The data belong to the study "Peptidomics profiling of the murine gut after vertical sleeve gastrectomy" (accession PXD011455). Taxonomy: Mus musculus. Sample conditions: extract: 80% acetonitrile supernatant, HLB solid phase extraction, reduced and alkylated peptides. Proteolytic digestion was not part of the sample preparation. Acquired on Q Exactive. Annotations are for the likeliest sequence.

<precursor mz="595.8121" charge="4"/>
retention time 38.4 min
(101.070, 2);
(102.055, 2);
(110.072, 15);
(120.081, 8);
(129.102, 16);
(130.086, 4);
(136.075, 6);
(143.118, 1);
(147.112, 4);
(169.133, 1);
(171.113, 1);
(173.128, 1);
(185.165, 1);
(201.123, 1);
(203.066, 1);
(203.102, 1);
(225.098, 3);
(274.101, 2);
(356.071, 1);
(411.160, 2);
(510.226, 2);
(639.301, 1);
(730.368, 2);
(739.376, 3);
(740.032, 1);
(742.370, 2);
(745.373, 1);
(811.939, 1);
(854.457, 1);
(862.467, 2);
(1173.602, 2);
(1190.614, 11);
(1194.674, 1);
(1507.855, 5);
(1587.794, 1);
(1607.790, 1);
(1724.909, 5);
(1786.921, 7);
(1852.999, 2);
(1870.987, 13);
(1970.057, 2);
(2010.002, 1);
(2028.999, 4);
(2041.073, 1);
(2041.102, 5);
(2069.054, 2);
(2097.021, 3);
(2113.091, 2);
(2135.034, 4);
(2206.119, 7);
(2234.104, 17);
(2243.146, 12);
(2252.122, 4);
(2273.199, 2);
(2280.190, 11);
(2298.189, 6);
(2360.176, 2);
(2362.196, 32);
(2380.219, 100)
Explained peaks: 147.112 is y1, 1507.855 is y12, 811.939 is y13^2, 862.467 is y14^2, 1870.987 is y15, 1970.057 is y16, 2041.102 is y17, 2243.146 is y19, 225.098 is b2, 411.160 is b4, 510.226 is b5, 2135.034 is b18, 2234.104 is b19, 745.373 is b19^3, 129.102 is y1-H2O, 130.086 is y1-NH3, 2206.119 is a19, 1190.614 is p^2, 2380.219 is p, 274.101 is internal SDA, 101.070 is imm Q, 110.072 is imm H, 120.081 is imm F, 136.075 is imm Y
Best match: HSDAVFTDNYTRLRKQMAVK
Estimated confidence: 99%
Also possible: none
Calculated mass: 2379.2117 Da; Mass error: +3.2 ppm; Explained intensity: 69%; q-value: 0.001; Protein: VIP peptides (Vip, P32648); Order not shown by the fragments: N9-A18